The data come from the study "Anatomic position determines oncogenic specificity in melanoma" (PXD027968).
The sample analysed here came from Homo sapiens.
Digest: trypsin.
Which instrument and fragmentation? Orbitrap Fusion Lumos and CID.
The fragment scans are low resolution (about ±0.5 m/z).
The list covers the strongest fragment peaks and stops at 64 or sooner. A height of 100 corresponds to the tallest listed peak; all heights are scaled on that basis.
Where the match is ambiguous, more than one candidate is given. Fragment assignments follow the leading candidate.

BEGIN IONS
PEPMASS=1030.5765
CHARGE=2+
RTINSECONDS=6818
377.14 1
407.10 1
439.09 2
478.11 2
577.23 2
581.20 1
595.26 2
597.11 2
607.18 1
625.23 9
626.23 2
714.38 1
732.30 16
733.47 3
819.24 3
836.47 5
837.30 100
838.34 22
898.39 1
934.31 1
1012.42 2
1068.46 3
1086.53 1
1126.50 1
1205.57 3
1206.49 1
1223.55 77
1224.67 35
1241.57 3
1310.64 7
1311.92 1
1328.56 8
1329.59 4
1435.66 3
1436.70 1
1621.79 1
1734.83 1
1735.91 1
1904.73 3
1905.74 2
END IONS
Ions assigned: 439.09: y4; 732.30: y7 +PPV; 1223.55: y12; 1435.66: y14 +PD; 377.14: b1 +(tmt)-F; 478.11: b2 +T; 625.23: b3 +F; 837.30: b5 +PD; 934.31: b6 +P; 1241.57: b9 +PPL; 1328.56: b10 +S; 1621.79: b13 +PPV; 1734.83: b14 +L; 1205.57: y12-H2O; 607.18: b3-H2O; 1310.64: b10-H2O; 626.23: b3 isotope; 733.47: y7 isotope; 838.34: b5 isotope; 1206.49: y12-H2O isotope; 1224.67: y12 isotope; 1329.59: b10 isotope; 1436.70: y14 isotope; 1735.91: b14 isotope
Potential peptides:
1. (tmt)-FTFPDPPPLSPPVLGLH (confidence 99%)
PTMs: a TMT 6/10/11-plex tag on the N-terminus
Intensity explained: 91%
Protein match: ATP-binding cassette sub-family F member 1 (ABCF1, Q8NE71)
Residues: 612-628
Observed mass: 2059.138 Da
Residues the ladder does not order: P4-D5, P7-L9, P11-V13, G15-H17